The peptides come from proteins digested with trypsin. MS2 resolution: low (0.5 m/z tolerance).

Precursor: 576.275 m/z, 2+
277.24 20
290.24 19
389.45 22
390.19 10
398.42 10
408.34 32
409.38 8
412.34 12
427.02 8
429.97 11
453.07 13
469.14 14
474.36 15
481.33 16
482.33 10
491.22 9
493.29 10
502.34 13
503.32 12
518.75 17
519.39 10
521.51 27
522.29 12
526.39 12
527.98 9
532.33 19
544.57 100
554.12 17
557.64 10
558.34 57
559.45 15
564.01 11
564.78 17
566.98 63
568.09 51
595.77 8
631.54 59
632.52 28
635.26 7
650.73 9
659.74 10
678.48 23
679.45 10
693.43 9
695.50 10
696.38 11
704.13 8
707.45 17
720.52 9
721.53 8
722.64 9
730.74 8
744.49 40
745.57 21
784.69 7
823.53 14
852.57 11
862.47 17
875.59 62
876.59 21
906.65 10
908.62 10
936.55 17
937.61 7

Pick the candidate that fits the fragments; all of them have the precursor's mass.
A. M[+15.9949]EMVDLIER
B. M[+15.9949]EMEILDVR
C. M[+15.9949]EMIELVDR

C, that is, M[+15.9949]EMIELVDR.

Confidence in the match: secure, 99%
Fragment assignments: 290.24 -> y(2) | 389.45 -> y(3) | 502.34 -> y(4) | 631.54 -> y(5) | 744.49 -> y(6) | 875.59 -> y(7) | 277.24 -> b(2) | 408.34 -> b(3) | 521.51 -> b(4) | 862.47 -> b(7) | 390.19 -> b(3)-H2O | 566.98 -> parent-H2O++ | 409.38 -> b(3) M+1 | 632.52 -> y(5) M+1 | 745.57 -> y(6) M+1 | 876.59 -> y(7) M+1